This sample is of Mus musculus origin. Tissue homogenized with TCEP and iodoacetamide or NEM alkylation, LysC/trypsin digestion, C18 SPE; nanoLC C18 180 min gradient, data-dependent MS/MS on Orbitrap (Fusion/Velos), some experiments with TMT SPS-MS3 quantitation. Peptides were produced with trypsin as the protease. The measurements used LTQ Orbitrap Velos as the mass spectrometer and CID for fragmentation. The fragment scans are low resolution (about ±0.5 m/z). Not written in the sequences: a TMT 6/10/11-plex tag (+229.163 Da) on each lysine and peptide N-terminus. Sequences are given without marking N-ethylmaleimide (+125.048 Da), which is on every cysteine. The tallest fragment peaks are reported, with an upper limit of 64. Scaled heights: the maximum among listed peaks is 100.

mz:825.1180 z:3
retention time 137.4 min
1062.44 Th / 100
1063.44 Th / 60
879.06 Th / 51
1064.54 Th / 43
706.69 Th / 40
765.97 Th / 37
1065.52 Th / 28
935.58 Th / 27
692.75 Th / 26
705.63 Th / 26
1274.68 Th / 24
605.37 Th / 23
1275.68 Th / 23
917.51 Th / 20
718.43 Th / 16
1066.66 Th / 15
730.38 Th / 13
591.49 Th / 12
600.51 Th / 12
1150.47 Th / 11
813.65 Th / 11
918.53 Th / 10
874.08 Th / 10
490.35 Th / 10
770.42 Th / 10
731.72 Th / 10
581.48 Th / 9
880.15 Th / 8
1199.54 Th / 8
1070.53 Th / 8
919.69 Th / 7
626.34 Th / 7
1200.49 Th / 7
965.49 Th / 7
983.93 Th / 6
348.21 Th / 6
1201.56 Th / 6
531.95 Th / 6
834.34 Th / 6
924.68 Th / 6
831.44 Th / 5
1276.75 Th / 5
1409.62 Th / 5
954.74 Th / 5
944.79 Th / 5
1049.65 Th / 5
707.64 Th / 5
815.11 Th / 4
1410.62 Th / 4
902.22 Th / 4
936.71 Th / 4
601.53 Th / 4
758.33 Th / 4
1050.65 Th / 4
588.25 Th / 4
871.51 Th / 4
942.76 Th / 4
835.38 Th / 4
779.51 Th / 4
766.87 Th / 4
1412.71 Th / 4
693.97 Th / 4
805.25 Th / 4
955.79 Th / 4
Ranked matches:
1. LLGLSGFFPLHPMMITNAER | confident, 99%
Modifications: only the fixed ones; Theoretical neutral mass: 2472.3224 Da; Mass error: +3.9 ppm; Explained intensity: 43%; Bonds covered: 9 of 19; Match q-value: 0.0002; Protein's organism: Mus musculus; Observed mass: 2472.332 Da
Peak labels: 600.51 y(10) 2+ | 626.34 b(4) | 706.69 b(11) 2+ | 770.42 b(6) | 834.34 y(7) | 835.38 y(7) M+1 | 917.51 b(7) | 918.53 b(7) M+1 | 924.68 y(16) 2+ | 965.49 y(8) | 983.93 b(16)-H2O 2+ | 1062.44 y(9) | 1063.44 y(9) M+1 | 1150.47 b(19) 2+ | 1199.54 y(10) | 1200.49 y(10) M+1 | 1274.68 b(10) | 1275.68 b(10) M+1 | 1409.62 y(12) | 1410.62 y(12) M+1